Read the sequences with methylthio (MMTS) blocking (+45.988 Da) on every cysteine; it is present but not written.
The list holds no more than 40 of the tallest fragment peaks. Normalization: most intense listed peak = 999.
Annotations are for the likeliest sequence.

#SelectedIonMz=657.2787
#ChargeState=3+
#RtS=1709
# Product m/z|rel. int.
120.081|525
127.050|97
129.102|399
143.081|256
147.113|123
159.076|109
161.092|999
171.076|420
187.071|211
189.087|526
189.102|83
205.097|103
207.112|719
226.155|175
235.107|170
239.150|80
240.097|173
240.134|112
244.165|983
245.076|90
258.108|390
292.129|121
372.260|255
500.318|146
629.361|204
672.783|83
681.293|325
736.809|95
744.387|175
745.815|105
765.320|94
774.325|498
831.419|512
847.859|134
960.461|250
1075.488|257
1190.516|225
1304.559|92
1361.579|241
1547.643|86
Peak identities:
161.092,a2
244.165,y2
207.112,int SF-CO
189.087,b2
120.081,immonium F
831.419,y7
774.325,y14^2
171.076,b2-H2O
129.102,y1-H2O
258.108,b3-H2O
681.293,y12^2
1075.488,y9
372.260,y3
960.461,y8
1361.579,y12
1190.516,y10
187.071,int GE
629.361,y5
226.155,y2-H2O
744.387,y6
235.107,int SF
500.318,y4
847.859,y15^2
147.113,y1
292.129,int SFG
159.076,int GE-CO
745.815,y13^2
205.097,int FG
736.809,y13-H2O^2
765.320,y14-H2O^2
1304.559,y11
245.076,int DE
1547.643,y14
672.783,y12-NH3^2
Suggested sequence: TSSFGEGNDDESDEQKPK
Confidence: almost certain, 99%
Modifications: none; Precursor error: -2.1 ppm; Matched intensity: 92%; Bonds covered: 16 of 17; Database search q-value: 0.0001; Source protein: Uncharacterized protein (AXG93_1998s1250, A0A176VPV7); Organism: Marchantia polymorpha

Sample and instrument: Taxon: Marchantia polymorpha. The proteins underwent trypsin digestion. Spectra from Orbitrap Exploris 480, fragmentation method HCD.